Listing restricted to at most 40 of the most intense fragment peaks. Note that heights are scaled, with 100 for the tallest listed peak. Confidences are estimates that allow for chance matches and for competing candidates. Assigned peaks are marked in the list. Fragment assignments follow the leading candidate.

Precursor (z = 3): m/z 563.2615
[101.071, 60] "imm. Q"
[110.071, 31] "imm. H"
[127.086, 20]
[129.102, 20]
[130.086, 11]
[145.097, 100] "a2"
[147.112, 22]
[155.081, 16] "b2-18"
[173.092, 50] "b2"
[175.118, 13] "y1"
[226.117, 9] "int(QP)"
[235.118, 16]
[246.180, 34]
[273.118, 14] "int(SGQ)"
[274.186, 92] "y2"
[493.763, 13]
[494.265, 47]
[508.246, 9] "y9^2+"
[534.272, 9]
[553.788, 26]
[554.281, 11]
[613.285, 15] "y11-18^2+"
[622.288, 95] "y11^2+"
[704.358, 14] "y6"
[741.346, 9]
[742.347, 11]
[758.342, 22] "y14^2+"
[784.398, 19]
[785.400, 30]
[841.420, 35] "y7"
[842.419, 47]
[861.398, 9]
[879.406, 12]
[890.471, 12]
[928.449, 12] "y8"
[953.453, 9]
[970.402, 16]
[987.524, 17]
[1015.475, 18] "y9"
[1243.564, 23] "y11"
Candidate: TASGQPMSSHTVDDVR (0.99)
Chemical formula: C67H110N22O27S | Calculated mass: 1686.7631 Da | Mass error: -0.3 ppm | Share of listed intensity explained: 60% | Bond coverage: 8 of 15 | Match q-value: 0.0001 | Order taken from the database: T1-A2, S3-Q5, P6-M7, T11-D14

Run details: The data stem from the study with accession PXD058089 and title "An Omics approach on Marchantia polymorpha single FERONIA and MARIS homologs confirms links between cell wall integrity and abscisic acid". Biological source: Marchantia polymorpha. Conditions of this sample: run type: fraction series; material: thallus with rhizoids; pooled conditions: Tak-1, Tak-2, Mpfer-1, Mpmri-1; extract: strong cation exchange fractionation; fraction: SCX fraction 6. The protein sample was treated with trypsin for digestion. Measured on Q Exactive Plus (HCD).